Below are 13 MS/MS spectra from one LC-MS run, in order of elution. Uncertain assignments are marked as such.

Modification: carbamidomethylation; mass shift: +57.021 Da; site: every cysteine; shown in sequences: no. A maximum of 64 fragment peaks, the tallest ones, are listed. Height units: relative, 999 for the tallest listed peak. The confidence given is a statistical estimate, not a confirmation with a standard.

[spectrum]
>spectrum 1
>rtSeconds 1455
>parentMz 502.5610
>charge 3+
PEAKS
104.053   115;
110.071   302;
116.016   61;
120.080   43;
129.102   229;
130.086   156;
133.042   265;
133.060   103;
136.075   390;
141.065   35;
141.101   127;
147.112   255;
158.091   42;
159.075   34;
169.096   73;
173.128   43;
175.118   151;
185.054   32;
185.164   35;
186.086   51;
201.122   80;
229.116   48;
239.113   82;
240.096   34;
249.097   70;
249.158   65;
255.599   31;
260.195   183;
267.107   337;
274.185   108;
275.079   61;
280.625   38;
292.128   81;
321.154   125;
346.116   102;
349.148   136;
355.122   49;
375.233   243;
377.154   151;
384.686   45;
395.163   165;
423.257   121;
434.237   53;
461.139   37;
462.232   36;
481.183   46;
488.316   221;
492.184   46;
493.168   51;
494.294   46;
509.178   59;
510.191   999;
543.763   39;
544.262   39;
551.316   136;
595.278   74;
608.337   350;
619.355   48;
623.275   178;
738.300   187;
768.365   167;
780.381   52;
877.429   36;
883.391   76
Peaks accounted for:
147.112	y(1) +K
260.195	y(2) +I
423.257	y(3) +Y
494.294	y(4) +A
551.316	y(5) +G
608.337	y(6) +G
768.365	y(7) +C
384.686	y(7)++
883.391	y(8) +D
267.107	b(2) +HE
395.163	b(3) +Q
510.191	b(4) +D
255.599	b(4)++
623.275	b(5) +L
738.300	b(6) +D
129.102	y(1)-H2O
130.086	y(1)-NH3
249.097	b(2)-H2O
377.154	b(3)-H2O
492.184	b(4)-H2O
493.168	b(4)-NH3
239.113	a(2)
595.278	a(5)
186.086	int. GGA
201.122	int. DL-CO
229.116	int. DL
275.079	int. CGG
292.128	int. GAY
346.116	int. CGGA
349.148	int. GGAY
110.071	H immonium
133.042	C(cam) immonium
136.075	Y immonium
Peptide: HEQDLDCGGAYIK [0.99]
Chemical formula: C63H96N18O23S | Error: -0.3 ppm | Intensity explained: 72% | Organism: Phaeodactylum tricornutum | Order taken from the database: H1-E2

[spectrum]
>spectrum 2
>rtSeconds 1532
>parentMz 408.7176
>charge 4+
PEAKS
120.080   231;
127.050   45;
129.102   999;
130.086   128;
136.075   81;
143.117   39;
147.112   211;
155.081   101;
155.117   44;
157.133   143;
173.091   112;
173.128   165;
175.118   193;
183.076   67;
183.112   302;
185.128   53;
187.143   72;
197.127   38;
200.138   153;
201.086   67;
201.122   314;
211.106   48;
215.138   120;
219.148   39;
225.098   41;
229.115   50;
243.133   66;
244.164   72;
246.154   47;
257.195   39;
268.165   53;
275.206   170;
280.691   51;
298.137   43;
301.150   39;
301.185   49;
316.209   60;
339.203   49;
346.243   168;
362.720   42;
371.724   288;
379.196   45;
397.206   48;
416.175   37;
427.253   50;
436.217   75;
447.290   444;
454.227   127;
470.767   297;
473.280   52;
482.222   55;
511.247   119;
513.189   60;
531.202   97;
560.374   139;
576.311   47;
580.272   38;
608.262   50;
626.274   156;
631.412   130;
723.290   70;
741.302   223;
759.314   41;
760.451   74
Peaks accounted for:
147.112	y(1) +K
275.206	y(2) +K
346.243	y(3) +A
447.290	y(4) +T
560.374	y(5) +L
280.691	y(5)++
631.412	y(6) +A
316.209	y(6)++
760.451	y(7) +E
229.115	b(2) +EV
759.314	b(7)
129.102	y(1)-H2O
130.086	y(1)-NH3
257.195	y(2)-H2O
371.724	y(7)-H2O++
211.106	b(2)-H2O
339.203	b(3)-H2O
454.227	b(4)-H2O
511.247	b(5)-H2O
626.274	b(6)-H2O
741.302	b(7)-H2O
201.122	a(2)
301.150	int. KDG
301.185	int. TAK
416.175	int. KDGD
427.253	int. LEAL
Peptide: EVKDGDDLEALTAKK [0.99]
Chemical formula: C69H118N18O27 | Error: -0.1 ppm | Intensity explained: 56% | Organism: Phaeodactylum tricornutum | Order taken from the database: E1-V2, K3-D7

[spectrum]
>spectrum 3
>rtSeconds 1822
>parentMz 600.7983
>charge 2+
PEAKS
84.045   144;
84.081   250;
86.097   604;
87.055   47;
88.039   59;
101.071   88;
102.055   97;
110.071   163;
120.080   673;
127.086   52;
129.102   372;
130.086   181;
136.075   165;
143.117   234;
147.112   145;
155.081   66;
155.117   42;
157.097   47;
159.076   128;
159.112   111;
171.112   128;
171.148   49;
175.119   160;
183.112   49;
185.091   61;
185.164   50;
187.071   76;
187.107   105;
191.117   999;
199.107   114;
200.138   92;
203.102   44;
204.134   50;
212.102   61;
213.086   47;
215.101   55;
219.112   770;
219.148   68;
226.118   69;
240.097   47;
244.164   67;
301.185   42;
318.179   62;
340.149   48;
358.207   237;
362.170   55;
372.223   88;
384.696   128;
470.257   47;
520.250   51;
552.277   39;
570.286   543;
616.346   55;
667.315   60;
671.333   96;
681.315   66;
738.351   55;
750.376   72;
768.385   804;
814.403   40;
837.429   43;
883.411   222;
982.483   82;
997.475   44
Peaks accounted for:
147.112	y(1) +K
244.164	y(2) +P
301.185	y(3) +G
358.207	y(4) +G
570.286	y(6) +PD
671.333	y(7) +T
768.385	y(8) +P
384.696	y(8)++
883.411	y(9) +D
982.483	y(10) +V
219.112	b(2) +AF
318.179	b(3) +V
129.102	y(1)-H2O
130.086	y(1)-NH3
552.277	y(6)-H2O
750.376	y(8)-H2O
191.117	a(2)
127.086	int. GP-CO
155.081	int. GP
171.112	int. PT-CO
185.091	int. DP-CO
187.107	int. VD-CO
199.107	int. PT
212.102	int. GGP
213.086	int. DP
215.101	int. VD
362.170	int. FVD
84.081	K-NH3 immonium
88.039	D immonium
120.080	F immonium
Peptide: AFVDPTPDGGPK [0.99]
Chemical formula: C54H81N13O18 | Error: -0.2 ppm | Intensity explained: 67% | Organism: Phaeodactylum tricornutum | Order taken from the database: A1-F2, P7-D8

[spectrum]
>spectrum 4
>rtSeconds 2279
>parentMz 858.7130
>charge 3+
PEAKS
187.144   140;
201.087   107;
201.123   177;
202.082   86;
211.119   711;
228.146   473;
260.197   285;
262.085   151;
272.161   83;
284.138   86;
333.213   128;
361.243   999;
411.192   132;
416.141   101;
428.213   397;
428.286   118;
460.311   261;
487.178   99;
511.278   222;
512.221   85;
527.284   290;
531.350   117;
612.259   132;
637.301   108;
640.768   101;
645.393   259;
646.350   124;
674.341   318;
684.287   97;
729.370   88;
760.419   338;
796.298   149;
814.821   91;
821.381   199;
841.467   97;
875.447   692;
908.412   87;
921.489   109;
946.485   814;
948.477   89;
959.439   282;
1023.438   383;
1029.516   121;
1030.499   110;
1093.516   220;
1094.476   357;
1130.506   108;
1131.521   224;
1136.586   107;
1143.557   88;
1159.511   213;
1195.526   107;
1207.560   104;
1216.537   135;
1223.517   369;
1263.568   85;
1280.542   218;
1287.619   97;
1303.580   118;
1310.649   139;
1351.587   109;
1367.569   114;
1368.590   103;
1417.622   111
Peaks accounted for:
260.197	y(2) +LK
361.243	y(3) +T
460.311	y(4) +V
531.350	y(5) +A
645.393	y(6) +N
760.419	y(7) +D
875.447	y(8) +D
946.485	y(9) +A
1093.516	y(10) +M(ox)
1207.560	y(11) +N
228.146	b(2) +AR
511.278	b(4) +PW
674.341	b(5) +Y
821.381	b(6) +M(ox)
411.192	b(6)++
908.412	b(7) +S
1023.438	b(8) +D
512.221	b(8)++
1094.476	b(9) +A
1223.517	b(10) +E
612.259	b(10)++
1280.542	b(11) +G
640.768	b(11)++
1367.569	b(12) +S
684.287	b(12)++
814.821	b(14)++ +NM(ox)
1029.516	y(10)-CH4SO
1143.557	y(11)-CH4SO
1287.619	y(13)-CH4SO
211.119	b(2)-NH3
959.439	b(8)-CH4SO
1159.511	b(10)-CH4SO
1216.537	b(11)-CH4SO
1417.622	b(13)-CH4SO
646.350	a(5)
1195.526	a(10)
201.087	int. AE
201.123	int. VT
202.082	int. SN
262.085	int. NM(ox)
272.161	int. AVT
284.138	int. PW
416.141	int. ADDN
796.298	int. PWYM(ox)SD
Peptide: ARPWYM(ox)SDAEGSNM(ox)ADDNAVTLK [0.99]
Chemical formula: C107H164N30O40S2 | Error: +0.4 ppm | Intensity explained: 79% | Organism: Phaeodactylum tricornutum | Order taken from the database: A1-R2, P3-W4, L22-K23

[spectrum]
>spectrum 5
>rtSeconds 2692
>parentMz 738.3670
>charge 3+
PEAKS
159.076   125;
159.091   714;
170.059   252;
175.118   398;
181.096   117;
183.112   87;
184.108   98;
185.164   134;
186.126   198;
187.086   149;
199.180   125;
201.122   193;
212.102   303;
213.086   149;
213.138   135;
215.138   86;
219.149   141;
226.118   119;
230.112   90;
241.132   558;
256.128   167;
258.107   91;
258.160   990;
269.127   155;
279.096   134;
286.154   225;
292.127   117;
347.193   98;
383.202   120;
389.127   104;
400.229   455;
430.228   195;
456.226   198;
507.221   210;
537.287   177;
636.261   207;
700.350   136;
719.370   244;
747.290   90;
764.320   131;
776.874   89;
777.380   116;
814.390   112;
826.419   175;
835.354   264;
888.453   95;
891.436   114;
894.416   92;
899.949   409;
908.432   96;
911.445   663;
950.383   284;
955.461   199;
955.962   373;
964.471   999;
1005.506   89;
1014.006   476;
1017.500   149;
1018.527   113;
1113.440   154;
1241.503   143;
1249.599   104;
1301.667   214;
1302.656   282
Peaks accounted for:
175.118	y(1) +R
400.229	y(3) +PQ
537.287	y(4) +H
700.350	y(5) +Y
814.390	y(6) +N
911.445	y(7) +P
456.226	y(7)++
719.370	y(11)++
776.874	y(12)++ +D
826.419	y(13)++ +V
899.949	y(14)++ +F
964.471	y(15)++ +E
1014.006	y(16)++ +V
286.154	b(2) +WV
955.962	b(15)++
383.202	y(3)-NH3
894.416	y(7)-NH3
891.436	y(14)-NH3++
955.461	y(15)-H2O++
258.160	a(2)
184.108	int. PN-CO
212.102	int. PN
226.118	int. QP
159.091	W immonium
777.380	y(12)++ isotope
Peptide: WVEFVDRELQPNYHPQR [0.99]
Chemical formula: C101H145N29O28 | Error: -1.0 ppm | Intensity explained: 56% | Organism: Phaeodactylum tricornutum | Order taken from the database: R7-Q10
Probably mixed in: SSVTGDDFYGAYDAQECAEK/3 at m/z 738.30, with y(3) 347.193, y(4) 507.221, y(5) 636.261, y(6) 764.320, y(7) 835.354, y(8) 950.383, y(11) 1241.503

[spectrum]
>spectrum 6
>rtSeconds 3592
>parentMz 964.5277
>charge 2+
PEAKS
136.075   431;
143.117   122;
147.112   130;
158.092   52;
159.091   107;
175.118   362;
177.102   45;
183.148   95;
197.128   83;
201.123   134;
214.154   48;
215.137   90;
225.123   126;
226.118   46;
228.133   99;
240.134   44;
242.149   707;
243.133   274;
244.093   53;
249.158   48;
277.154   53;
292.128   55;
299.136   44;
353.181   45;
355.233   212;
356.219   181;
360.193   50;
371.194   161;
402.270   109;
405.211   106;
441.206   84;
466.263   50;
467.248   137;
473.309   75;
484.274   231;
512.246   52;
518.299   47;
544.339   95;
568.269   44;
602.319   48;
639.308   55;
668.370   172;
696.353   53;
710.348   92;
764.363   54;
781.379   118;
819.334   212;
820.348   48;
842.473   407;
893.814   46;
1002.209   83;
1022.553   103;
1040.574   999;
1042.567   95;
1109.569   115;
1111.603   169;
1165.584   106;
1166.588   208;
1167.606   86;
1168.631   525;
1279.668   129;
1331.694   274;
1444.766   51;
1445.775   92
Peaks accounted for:
147.112	y(1) +K
402.270	y(4) +AAL
473.309	y(5) +A
544.339	y(6) +A
842.473	y(9) +PSN
1040.574	y(11) +PT
1111.603	y(12) +A
1168.631	y(13) +G
1331.694	y(14) +Y
1444.766	y(15) +L
242.149	b(2) +LQ
355.233	b(3) +L
484.274	b(4) +E
1022.553	y(11)-H2O
225.123	b(2)-NH3
466.263	b(4)-H2O
467.248	b(4)-NH3
1166.588	b(11)-NH3
214.154	a(2)
215.137	int. LE-CO
226.118	int. GAP
243.133	int. LE
249.158	int. LY-CO
277.154	int. LY
292.128	int. YGA
299.136	int. PSN
353.181	int. QLE-H2O
356.219	int. LEL
371.194	int. QLE
405.211	int. LYGA
441.206	int. PSNAA
512.246	int. PSNAAA
568.269	int. PTPSNA
136.075	Y immonium
Peptide: LQLELYGAPTPSNAAAALK [0.99]
Chemical formula: C87H142N22O27 | Error: -0.3 ppm | Intensity explained: 69% | Organism: Phaeodactylum tricornutum | Order taken from the database: L1-Q2, P9-T10, P11-N13, A16-L18

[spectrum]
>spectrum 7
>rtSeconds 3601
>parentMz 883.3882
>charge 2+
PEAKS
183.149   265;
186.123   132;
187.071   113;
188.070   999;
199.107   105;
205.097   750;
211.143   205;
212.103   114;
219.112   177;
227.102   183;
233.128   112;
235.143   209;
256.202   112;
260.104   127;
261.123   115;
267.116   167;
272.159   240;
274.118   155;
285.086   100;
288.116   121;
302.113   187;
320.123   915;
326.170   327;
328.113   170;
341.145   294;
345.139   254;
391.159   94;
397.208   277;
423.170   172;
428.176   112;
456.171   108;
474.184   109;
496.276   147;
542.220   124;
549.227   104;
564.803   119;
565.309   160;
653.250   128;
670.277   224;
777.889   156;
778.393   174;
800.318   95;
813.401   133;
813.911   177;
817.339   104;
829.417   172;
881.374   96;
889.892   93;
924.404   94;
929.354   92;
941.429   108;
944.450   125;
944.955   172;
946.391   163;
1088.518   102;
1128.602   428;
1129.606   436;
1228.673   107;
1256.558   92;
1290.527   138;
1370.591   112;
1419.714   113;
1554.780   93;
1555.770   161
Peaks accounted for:
205.097	y(1) +W
320.123	y(2) +D
391.159	y(3) +A
549.227	y(5) +GT
272.159	b(3) +GIT
941.429	b(9)
302.113	y(2)-H2O
924.404	b(9)-NH3
1256.558	b(12)-H2O
288.116	int. EGT
341.145	int. PEN
345.139	int. GTAD
428.176	int. PENS
542.220	int. PENSN
670.277	int. PENSNQ
Peptide: GITPENSNQFEGTADW [0.90]
Chemical formula: C76H108N20O29 | Error: +1.6 ppm | Intensity explained: 30% | Order taken from the database: G1-T3, P4-Q9, F10-E11, G12-T13

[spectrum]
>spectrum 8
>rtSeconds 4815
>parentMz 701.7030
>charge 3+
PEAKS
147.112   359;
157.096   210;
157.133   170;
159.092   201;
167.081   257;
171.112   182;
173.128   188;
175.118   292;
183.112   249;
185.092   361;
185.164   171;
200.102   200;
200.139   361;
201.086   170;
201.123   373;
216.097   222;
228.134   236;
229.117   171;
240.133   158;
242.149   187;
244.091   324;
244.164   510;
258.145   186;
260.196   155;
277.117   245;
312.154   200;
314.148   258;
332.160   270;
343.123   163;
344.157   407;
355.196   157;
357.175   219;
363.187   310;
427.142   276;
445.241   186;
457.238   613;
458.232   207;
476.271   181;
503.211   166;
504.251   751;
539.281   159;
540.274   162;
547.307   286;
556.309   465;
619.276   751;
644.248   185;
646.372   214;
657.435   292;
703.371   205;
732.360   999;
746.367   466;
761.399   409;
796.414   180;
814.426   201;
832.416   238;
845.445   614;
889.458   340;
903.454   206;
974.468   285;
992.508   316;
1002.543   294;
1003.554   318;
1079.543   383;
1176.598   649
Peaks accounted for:
175.118	y(1) +R
504.251	y(4) +TNN
619.276	y(5) +D
732.360	y(6) +L
845.445	y(7) +L
992.508	y(8) +F
1079.543	y(9) +S
540.274	y(9)++
1176.598	y(10) +P
216.097	b(2) +QS
814.426	b(8)
312.154	b(3)-NH3
539.281	b(5)-H2O
796.414	b(8)-H2O
240.133	int. SIG-H2O
258.145	int. SIG
314.148	int. PSF-H2O
332.160	int. PSF
355.196	int. GLPS
445.241	int. LPSF
Peptide: QSLEVSIGLPSFLLDTNNR [0.90]
Chemical formula: C92H151N25O31 | Error: -6.5 ppm | Intensity explained: 37% | Organism: Phaeodactylum tricornutum | Order taken from the database: Q1-S2, L3-G8, T16-N18

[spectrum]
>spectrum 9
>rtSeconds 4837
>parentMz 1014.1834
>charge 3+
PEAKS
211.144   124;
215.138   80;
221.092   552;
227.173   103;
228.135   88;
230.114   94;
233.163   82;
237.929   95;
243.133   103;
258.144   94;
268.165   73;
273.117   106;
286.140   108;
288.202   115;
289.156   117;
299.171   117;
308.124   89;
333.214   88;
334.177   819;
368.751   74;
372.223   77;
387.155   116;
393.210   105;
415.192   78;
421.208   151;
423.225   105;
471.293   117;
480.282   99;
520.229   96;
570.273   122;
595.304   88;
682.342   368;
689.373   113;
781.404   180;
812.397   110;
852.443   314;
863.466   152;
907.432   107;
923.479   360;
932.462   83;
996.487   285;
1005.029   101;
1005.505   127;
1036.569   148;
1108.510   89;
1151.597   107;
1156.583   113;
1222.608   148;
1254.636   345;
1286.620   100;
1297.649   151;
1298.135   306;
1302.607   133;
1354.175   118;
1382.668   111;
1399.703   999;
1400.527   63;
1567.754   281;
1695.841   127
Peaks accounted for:
333.214	y(3) +SVK
480.282	y(4) +F
595.304	y(5) +D
682.342	y(6) +S
781.404	y(7) +V
852.443	y(8) +A
923.479	y(9) +A
1036.569	y(10) +L
1151.597	y(11) +D
1222.608	y(12) +A
1567.754	y(15) +TED
1695.841	y(16) +K
1297.649	y(24)++
1354.175	y(25)++ +I
221.092	b(2) +GY
334.177	b(3) +I
289.156	y(5)-H2O++
215.138	int. TL
227.173	int. II
243.133	int. LE
258.144	int. EK
286.140	int. SPT
570.273	int. PTLEE
Peptide: GYIISPTLEELEKTEDADLAAVSDFSVK [0.99]
Chemical formula: C135H214N30O49 | Error: +3.5 ppm | Intensity explained: 47% | Organism: Phaeodactylum tricornutum | Order taken from the database: G1-Y2, S5-E12, T14-D16, S26-K28

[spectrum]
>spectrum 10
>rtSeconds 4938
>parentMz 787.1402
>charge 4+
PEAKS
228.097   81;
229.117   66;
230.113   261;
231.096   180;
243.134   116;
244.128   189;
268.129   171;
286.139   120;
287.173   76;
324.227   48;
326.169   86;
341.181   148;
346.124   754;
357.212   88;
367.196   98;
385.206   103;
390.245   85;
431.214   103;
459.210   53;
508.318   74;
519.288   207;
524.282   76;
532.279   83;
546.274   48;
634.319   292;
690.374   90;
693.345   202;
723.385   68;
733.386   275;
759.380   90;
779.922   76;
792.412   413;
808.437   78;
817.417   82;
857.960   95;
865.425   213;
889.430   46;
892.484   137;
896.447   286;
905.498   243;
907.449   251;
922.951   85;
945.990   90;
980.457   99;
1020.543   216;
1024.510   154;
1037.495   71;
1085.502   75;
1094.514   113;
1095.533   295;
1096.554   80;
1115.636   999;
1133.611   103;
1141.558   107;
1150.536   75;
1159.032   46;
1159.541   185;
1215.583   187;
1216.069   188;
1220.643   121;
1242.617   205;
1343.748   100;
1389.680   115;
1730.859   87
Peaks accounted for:
390.245	y(3) +SKR
519.288	y(4) +E
634.319	y(5) +D
733.386	y(6) +V
367.196	y(6)++
896.447	y(7) +Y
1024.510	y(8) +Q
1095.533	y(9) +A
1242.617	y(10) +F
1389.680	y(11) +F
759.380	y(12)++ +K
865.425	y(14)++ +PD
922.951	y(15)++ +D
980.457	y(16)++ +D
1094.514	y(18)++ +DL
1159.032	y(19)++ +E
1215.583	y(20)++ +L
1085.502	y(18)-H2O++
1150.536	y(19)-NH3++
268.129	int. PST-H2O
286.139	int. PST
341.181	int. PDK
385.206	int. PSTV
Peptide: AIFPSTVLEDLDDPDKFFAQYVDESKR [0.99]
Chemical formula: C143H213N33O47 | Error: +0.8 ppm | Intensity explained: 35% | Organism: Phaeodactylum tricornutum | Order taken from the database: A1-V7, D10-L11, P14-D15, S25-R27
Probably mixed in: TEDLPLIVFANWR/2 at m/z 787.42, with b(2) 231.096, b(3) 346.124, b(4) 459.210, y(4) 546.274, y(5) 693.345, y(6) 792.412, y(7) 905.498, y(9) 1115.636, y(11) 1343.748

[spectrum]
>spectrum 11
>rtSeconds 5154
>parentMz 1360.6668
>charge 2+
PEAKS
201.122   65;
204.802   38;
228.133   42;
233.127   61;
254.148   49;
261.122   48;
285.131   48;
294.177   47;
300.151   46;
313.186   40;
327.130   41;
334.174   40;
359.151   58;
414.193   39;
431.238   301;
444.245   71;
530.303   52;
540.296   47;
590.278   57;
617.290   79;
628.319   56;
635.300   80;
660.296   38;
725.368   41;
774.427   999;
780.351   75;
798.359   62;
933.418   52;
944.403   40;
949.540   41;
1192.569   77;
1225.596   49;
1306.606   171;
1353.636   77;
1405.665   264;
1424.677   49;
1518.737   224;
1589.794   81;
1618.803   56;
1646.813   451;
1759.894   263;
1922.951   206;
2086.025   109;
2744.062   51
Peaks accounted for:
294.177	y(2) +FK
431.238	y(3) +H
530.303	y(4) +V
774.427	y(6) +PF
1192.569	y(10)
1306.606	y(11) +N
1405.665	y(12) +V
1518.737	y(13) +I
1589.794	y(14) +A
1646.813	y(15) +G
1759.894	y(16) +L
1922.951	y(17) +Y
2086.025	y(18) +Y
359.151	b(4)
635.300	b(6) +LY
798.359	b(7) +Y
617.290	b(6)-H2O
780.351	b(7)-H2O
285.131	int. HF
327.130	int. YY
334.174	int. GLY
628.319	int. PFVHF
Peptide: ATEGLYYYLGAIVNSSEDPFVHFK [0.99]
Chemical formula: C128H182N28O38 | Error: +0.8 ppm | Intensity explained: 78% | Organism: Phaeodactylum tricornutum | Order taken from the database: A1-G4, L5-Y6, S15-D18, P19-F20, F23-K24

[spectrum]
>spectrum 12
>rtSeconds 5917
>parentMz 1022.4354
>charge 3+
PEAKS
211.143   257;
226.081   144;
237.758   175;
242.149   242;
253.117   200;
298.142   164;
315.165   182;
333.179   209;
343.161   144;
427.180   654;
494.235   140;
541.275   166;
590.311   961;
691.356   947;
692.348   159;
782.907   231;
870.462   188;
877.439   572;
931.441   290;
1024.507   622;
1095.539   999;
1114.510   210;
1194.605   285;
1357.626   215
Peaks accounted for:
931.441	y(16)++
1024.507	y(18)++ +DA
Peptide: EEDDDNDGAGDAPNLVSLEERMTSWDGK [0.60]; or none of these [0.40]

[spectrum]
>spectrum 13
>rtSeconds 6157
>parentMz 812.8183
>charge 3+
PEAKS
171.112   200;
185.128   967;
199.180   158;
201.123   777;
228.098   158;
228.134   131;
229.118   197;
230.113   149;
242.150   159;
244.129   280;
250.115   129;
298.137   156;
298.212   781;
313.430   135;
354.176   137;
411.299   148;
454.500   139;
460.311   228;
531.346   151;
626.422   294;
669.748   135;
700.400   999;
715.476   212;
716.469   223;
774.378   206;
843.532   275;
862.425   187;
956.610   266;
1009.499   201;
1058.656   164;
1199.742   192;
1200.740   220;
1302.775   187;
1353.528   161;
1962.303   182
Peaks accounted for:
460.311	y(4)
531.346	y(5) +A
715.476	y(7) +AL
843.532	y(8) +Q
956.610	y(9) +L
1199.742	y(12) +AAT
185.128	b(2) +AI
298.212	b(3) +I
411.299	b(4) +I
626.422	y(6)-H2O
228.134	int. GVA
242.150	int. VAA
244.129	int. AAT
1200.740	y(12) isotope
Peptide: AIIIEGVAATAVQAATLQALATVLK [0.90]
Chemical formula: C110H194N28O33 | Error: -1.3 ppm | Intensity explained: 46% | Organism: Phaeodactylum tricornutum | Order taken from the database: A1-I2, E5-Q13, A14-T16, A19-L20, T22-K25

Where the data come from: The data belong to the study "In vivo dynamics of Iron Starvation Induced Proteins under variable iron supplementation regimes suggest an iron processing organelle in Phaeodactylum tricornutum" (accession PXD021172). Species: Phaeodactylum tricornutum. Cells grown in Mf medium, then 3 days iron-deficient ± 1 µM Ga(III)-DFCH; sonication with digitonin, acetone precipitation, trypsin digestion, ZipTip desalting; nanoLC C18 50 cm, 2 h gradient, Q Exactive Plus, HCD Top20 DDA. Sample details: material: cells. The proteins had been digested by trypsin. MS instrument: Q Exactive Plus.